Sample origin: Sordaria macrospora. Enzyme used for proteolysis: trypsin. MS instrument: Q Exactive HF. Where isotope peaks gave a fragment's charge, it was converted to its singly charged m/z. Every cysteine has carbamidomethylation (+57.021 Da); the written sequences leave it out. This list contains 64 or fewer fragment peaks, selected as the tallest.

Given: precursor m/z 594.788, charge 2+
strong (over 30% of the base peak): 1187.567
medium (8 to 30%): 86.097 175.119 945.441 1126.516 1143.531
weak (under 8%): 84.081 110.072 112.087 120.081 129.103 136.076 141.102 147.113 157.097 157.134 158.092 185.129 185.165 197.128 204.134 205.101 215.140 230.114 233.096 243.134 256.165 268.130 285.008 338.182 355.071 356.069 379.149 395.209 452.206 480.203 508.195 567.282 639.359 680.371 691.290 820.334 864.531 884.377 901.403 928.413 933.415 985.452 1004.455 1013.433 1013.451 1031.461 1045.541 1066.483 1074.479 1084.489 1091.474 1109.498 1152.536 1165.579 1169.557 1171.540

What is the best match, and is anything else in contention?
LAALEEEEER
P(correct): 99%
Alternative assignments: none

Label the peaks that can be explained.
175.119 y1; 691.290 y5; 820.334 y6; 933.415 y7; 1004.455 y8; 185.129 b2; 256.165 b3; 158.092 y1-17; 157.134 a2; 86.097 immonium L/I; 112.087 immonium R-17